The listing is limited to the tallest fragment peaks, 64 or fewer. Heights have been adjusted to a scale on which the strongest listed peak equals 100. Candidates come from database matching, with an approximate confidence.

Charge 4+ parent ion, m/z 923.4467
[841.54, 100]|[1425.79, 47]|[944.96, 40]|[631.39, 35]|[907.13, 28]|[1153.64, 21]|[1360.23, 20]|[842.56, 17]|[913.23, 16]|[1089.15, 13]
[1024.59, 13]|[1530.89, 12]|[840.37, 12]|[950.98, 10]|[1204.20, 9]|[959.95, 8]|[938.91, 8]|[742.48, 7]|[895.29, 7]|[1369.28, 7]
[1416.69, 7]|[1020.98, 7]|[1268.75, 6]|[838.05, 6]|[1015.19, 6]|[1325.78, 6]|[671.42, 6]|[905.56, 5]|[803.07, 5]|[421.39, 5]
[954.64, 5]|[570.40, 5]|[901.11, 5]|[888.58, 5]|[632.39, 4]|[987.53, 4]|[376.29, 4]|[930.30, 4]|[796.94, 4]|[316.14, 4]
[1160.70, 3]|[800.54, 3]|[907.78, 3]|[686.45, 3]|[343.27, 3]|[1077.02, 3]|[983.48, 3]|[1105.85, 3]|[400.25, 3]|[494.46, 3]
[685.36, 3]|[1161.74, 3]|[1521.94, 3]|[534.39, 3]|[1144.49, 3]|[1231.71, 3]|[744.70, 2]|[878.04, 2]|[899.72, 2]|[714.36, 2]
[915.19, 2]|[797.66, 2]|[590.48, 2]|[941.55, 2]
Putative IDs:
  AEVTEEVEDGK[+229.1629]EEDEEEETENSLPIPASK[+229.1629] | very high, 99%
Modifications: a TMT 6/10/11-plex tag on K11 and a TMT 6/10/11-plex tag on K29
Chemical formula: C149[13C]8H250N34[15N]2O65
Calculated monoisotopic mass: 3689.7573 Da
Matched intensity: 60%
Bond coverage: 13 of 28
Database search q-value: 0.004
Protein's organism: Homo sapiens
Assigned peaks: y1 = 376.29 | y6^2 = 421.39 | y3 = 534.39 | y4 = 631.39 | y4 isotope = 632.39 | b13^2 = 838.05 | y6 = 841.54 | y6 isotope = 842.56 | b15-H2O^2 = 950.98 | y7 = 954.64 | b15^2 = 959.95 | b16^2 or y8-NH3 = 1024.59 | b17^2 = 1089.15 | b18^2 = 1153.64 | b19^2 = 1204.20 | b20^2 = 1268.75 | b21^2 = 1325.78 | b22-H2O^2 = 1360.23 | b22^2 = 1369.28 | b11 = 1416.69 | b23^2 = 1425.79 | b25^2 = 1530.89

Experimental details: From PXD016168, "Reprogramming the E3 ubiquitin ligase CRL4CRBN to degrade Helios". The sample comes from Homo sapiens. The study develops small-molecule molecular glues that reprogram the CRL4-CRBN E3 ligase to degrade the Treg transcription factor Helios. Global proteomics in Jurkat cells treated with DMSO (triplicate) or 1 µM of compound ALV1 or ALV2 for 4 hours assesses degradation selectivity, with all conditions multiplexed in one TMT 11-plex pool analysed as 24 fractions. Recorded for this sample: run type: fraction series; strain: Jurkat; material: cells; health: T-cell acute lymphoblastic leukemia cell line; time: 4 hours; tmt channels: vehicle (DMSO) x3, ALV1 1 µM, ALV2 1 µM; fraction: 11. Protein cleavage by trypsin. Recorded with CID fragmentation (instrument: Orbitrap Fusion Lumos). Fragments were measured at unit resolution, so match them within 0.5 m/z.